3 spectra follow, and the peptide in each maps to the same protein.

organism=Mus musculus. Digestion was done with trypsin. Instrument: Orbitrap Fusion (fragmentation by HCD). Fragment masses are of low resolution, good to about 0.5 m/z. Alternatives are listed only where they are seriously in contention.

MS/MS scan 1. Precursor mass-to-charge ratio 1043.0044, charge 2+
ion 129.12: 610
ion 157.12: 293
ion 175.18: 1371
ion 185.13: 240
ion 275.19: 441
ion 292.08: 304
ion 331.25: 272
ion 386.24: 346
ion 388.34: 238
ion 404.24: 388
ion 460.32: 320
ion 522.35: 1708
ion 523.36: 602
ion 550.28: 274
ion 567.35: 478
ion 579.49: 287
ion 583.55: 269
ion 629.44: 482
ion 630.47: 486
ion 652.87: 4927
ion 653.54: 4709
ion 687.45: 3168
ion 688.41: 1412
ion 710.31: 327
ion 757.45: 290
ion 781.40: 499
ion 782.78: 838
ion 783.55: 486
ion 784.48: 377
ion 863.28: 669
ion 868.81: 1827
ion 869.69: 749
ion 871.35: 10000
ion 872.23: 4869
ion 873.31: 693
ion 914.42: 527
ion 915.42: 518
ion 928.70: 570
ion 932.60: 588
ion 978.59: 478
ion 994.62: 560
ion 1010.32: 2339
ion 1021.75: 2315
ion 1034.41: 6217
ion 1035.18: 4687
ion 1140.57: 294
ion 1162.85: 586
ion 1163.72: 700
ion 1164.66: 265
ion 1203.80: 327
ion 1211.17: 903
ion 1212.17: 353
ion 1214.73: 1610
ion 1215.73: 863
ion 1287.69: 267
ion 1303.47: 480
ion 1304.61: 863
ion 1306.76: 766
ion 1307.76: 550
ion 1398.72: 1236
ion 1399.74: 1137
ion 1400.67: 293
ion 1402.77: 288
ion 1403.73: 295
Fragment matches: {"157.12": "y1-H2O", "175.18": "y1", "386.24": "b4-H2O", "404.24": "b4", "522.35": "y4", "523.36": "y4 isotope", "550.28": "b5-NH3", "567.35": "b5", "579.49": "y9 2+", "652.87": "y10 2+", "781.40": "b7", "782.78": "b13 2+", "994.62": "y8", "1034.41": "precursor-H2O 2+", "1140.57": "y9-NH3", "1287.69": "y10-NH3", "1304.61": "y10", "1402.77": "y11-NH3", "1403.73": "y11-NH3 isotope"}
Suggested sequence: STTNYVDFYSTKRPSYR - 0.99

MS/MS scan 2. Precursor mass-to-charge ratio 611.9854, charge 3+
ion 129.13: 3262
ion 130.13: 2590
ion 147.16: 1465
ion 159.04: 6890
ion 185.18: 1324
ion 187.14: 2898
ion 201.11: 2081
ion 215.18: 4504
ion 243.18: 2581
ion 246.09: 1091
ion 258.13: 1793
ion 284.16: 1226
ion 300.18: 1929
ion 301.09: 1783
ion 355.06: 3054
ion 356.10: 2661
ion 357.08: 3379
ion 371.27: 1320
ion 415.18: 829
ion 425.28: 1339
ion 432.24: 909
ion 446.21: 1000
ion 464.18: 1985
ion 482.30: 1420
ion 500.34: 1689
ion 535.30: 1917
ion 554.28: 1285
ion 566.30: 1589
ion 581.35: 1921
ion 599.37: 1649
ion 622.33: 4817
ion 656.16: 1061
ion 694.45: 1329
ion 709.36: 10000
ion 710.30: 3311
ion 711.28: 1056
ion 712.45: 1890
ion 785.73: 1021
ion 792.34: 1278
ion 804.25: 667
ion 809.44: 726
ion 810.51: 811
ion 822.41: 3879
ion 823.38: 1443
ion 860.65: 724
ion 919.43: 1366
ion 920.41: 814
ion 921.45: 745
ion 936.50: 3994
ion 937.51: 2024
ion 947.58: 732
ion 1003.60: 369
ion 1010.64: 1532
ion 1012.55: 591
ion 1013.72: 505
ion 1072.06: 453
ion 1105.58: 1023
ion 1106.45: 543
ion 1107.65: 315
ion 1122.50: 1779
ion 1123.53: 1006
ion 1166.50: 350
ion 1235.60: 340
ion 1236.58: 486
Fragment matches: {"129.13": "y1-H2O", "147.16": "y1", "159.04": "imm W", "215.18": "a2", "243.18": "b2", "246.09": "y2", "300.18": "y3-NH3 or b6 2+", "355.06": "y7 2+", "425.28": "b4-H2O", "432.24": "y4", "482.30": "b5-H2O", "500.34": "b5", "535.30": "y5", "581.35": "b6-H2O", "599.37": "b6", "622.33": "y6", "694.45": "b7-H2O", "709.36": "y7", "710.30": "y7 isotope", "712.45": "b7", "822.41": "y8", "823.38": "y8 isotope", "919.43": "y9-NH3", "920.41": "y9-NH3 isotope", "936.50": "y9", "937.51": "y9 isotope", "1012.55": "b9", "1105.58": "y10-NH3", "1106.45": "y10-NH3 isotope", "1122.50": "y10", "1123.53": "y10 isotope", "1235.60": "y11"}
Suggested sequence: ELVTGVLWNLSSCDAVK - 0.99

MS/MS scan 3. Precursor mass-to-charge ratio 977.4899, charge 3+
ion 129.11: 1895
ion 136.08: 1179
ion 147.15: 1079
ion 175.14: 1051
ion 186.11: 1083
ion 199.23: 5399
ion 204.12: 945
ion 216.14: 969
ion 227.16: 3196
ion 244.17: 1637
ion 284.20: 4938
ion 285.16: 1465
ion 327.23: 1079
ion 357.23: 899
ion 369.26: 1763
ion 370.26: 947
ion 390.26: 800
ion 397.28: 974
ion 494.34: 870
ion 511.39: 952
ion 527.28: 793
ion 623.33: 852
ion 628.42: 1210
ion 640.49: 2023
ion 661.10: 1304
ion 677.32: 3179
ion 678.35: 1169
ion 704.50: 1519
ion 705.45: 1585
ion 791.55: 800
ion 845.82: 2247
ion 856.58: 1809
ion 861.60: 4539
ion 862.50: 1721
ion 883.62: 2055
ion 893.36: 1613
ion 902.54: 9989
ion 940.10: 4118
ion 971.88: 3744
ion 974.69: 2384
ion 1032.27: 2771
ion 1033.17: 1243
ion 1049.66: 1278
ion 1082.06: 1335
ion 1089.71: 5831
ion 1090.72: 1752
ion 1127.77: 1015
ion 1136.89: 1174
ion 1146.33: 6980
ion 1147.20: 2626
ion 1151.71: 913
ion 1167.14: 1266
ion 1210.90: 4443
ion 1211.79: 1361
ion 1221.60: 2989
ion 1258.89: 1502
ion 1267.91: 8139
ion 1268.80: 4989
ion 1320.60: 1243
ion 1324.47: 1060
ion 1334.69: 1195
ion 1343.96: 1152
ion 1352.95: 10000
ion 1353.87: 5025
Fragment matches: {"129.11": "y1-H2O", "147.15": "y1", "186.11": "y2-H2O", "199.23": "a2", "204.12": "y2", "227.16": "b2", "284.20": "b3", "369.26": "a4", "390.26": "y3", "397.28": "b4", "494.34": "b5-NH3", "511.39": "b5", "623.33": "b6-NH3", "640.49": "b6", "661.10": "y12 2+", "677.32": "y6", "678.35": "y6 isotope", "704.50": "y13 2+", "861.60": "y16 2+", "893.36": "y8", "902.54": "y25 3+", "940.10": "y26 3+", "971.88": "precursor-H2O 3+", "974.69": "y18 2+", "1032.27": "y19 2+", "1089.71": "y20 2+", "1127.77": "b21 2+", "1146.33": "y21 2+", "1167.14": "b22-H2O 2+", "1210.90": "y22 2+", "1267.91": "y23 2+", "1320.60": "y12", "1324.47": "y24 2+", "1352.95": "y25 2+"}
Suggested sequence: LLGLNELDDLLGKESPSKDSEPSCWGK - 0.99

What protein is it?
Plakophilin-4 (Pkp4, Q68FH0).

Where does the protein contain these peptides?
ELVTGVLWNLSSCDAVK (632-648), LLGLNELDDLLGKESPSKDSEPSCWGK (761-787), STTNYVDFYSTKRPSYR (1162-1178).

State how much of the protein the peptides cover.
Residue count: 61 covered of 1190 total (5%).